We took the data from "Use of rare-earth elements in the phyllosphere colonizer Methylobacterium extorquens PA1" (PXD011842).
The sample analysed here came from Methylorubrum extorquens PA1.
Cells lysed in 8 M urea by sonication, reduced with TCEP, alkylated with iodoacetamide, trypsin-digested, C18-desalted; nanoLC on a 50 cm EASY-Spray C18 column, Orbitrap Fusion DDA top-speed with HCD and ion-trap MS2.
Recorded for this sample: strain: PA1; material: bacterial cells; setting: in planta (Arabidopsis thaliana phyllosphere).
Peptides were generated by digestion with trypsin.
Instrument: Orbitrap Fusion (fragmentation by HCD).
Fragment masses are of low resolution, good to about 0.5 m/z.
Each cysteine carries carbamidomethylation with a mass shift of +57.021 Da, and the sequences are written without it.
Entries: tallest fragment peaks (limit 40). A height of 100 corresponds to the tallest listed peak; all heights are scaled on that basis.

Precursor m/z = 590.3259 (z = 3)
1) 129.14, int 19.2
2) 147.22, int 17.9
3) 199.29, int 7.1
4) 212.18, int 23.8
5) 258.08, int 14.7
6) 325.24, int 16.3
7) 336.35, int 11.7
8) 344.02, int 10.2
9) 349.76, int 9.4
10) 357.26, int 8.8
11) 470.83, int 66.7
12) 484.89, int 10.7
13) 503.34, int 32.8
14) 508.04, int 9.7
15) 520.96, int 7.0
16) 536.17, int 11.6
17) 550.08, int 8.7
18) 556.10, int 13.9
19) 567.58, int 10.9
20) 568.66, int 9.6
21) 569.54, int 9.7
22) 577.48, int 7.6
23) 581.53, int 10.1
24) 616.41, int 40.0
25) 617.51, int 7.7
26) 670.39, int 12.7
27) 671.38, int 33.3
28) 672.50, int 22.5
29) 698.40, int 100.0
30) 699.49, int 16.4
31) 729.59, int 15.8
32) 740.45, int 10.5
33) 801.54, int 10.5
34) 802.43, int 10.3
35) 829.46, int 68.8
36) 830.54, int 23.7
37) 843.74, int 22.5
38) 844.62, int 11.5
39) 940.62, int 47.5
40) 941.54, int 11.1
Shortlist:
1. IREVAEMPNLIEVQK - 99%
PTMs: none; Chemical formula: C77H133N21O24S; Theoretical neutral mass: 1767.9553 Da; Precursor mass error: +0.3 ppm; Explained intensity: 61%; Bond coverage: 7 of 14; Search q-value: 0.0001; Protein's organism: Methylorubrum extorquens; Measured neutral mass: 1767.956 Da
What each peak is: {"147.22": "y1", "503.34": "y4", "616.41": "y5", "729.59": "y6", "940.62": "y8", "470.83": "y8++", "569.54": "b5", "349.76": "b6++", "829.46": "b7", "520.96": "b9++", "577.48": "b10++", "129.14": "y1-H2O", "357.26": "y3-NH3", "698.40": "b6 or b12++", "617.51": "y5 isotope", "830.54": "b7 isotope", "941.54": "y8 isotope"}